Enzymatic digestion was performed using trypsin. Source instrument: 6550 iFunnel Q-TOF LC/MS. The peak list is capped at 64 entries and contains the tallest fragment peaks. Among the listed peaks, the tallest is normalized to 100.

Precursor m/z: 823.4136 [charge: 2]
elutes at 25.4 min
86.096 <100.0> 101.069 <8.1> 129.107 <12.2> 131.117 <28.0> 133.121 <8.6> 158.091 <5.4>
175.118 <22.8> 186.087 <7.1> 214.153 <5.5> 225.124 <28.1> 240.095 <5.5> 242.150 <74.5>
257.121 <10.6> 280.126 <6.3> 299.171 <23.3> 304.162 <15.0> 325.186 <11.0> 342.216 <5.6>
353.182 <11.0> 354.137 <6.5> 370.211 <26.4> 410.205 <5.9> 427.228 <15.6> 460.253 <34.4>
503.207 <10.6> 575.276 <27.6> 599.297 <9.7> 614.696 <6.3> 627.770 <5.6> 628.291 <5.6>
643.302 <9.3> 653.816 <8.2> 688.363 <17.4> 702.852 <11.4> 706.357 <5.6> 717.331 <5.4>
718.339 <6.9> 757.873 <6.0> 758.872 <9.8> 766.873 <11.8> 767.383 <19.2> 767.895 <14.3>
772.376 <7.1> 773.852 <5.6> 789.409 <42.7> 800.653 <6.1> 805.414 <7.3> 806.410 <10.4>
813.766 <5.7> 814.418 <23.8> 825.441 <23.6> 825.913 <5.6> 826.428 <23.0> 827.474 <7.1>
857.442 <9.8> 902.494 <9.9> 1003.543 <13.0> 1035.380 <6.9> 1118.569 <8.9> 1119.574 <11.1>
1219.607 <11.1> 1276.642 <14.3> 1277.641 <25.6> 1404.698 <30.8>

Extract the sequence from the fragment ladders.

Neutral mass 1644.813 Da (precursor m/z 823.4136, 2+).

The y series goes from the C-terminus, and its starting value is water plus a proton (19.018):
y1 175.118: +156.100 = R
y2 304.162: +129.044 = E
y(n) 460.253: +156.091 = a gap consistent with R, or G + V
y(n) 575.276: +115.023 = D
y(n) 688.363: +113.087 = L/I
y(n) 789.409: +101.046 = T
y(n) 902.494: +113.085 = L/I
y(n) 1003.543: +101.049 = T
y(n) 1118.569: +115.026 = D
y(n) 1219.607: +101.038 = T
y(n) 1276.642: +57.035 = G
y(n) 1404.698: +128.056 = a gap consistent with Q, or A + G
Beyond the last y ion, up to the whole peptide (MH+): 241.12 = a stretch of undetermined residues

Series: b; read from: N-terminus; start: a proton (1.007):
b2 242.150: +241.143 = a gap consistent with L/I + Q
b3 299.171: +57.021 = G
b4 370.211: +71.040 = A
b5 427.228: +57.017 = G
b7 643.302: +216.074 = a gap consistent with D + T, or E + S
b9 857.442: +214.140 = a gap consistent with L/I + T

These steps get as far as <gap 241.143>GAGTDTLTLD<gap 156.091>ER, leaving the gaps open. Read L as L or I.

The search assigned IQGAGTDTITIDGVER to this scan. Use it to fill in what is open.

241.143 Da is IQ, whose residues add up to 241.143.
156.091 Da is GV, whose residues add up to 156.090.
The peptide's calculated mass is 1644.832 Da.

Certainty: firm
What each peak is: 86.096: L/I immonium | 158.091: y1-NH3 | 175.118: y1 | 186.087: internal QG | 214.153: a2 | 225.124: b2-NH3 | 242.150: b2 | 299.171: b3 | 304.162: y2 | 342.216: a4 | 353.182: b4-NH3 | 370.211: b4 | 410.205: b5-NH3 | 427.228: b5 | 460.253: y4 | 575.276: y5 | 643.302: b7 | 688.363: y6 | 702.852: y14^2 | 757.873: y15-H2O^2 | 766.873: y15^2 | 772.376: y7-NH3 | 789.409: y7 | 814.418: p-H2O^2 | 857.442: b9 | 902.494: y8 | 1003.543: y9 | 1118.569: y10 | 1119.574: y10 M+1 | 1219.607: y11 | 1276.642: y12 | 1404.698: y14